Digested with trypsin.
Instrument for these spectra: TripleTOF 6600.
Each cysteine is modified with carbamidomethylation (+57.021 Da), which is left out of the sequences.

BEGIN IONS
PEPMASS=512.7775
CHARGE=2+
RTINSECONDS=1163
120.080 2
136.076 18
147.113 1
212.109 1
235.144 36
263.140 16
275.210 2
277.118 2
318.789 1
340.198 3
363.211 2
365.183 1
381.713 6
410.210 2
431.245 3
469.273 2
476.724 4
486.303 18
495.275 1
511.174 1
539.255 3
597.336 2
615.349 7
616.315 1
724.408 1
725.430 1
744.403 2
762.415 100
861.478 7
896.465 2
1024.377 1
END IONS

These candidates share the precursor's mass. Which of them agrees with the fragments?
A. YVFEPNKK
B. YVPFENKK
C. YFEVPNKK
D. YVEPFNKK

Best fit: A

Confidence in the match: high, 99%
Fragment annotation: 120.080 immonium F; 136.076 immonium Y; 147.113 y1; 235.144 a2; 263.140 b2; 275.210 y2; 277.118 internal-FE; 340.198 internal-PNK; 381.713 y6^2; 410.210 b3; 431.245 y7^2; 469.273 y4-17; 486.303 y4; 539.255 b4; 597.336 y5-18; 615.349 y5; 744.403 y6-18; 762.415 y6; 861.478 y7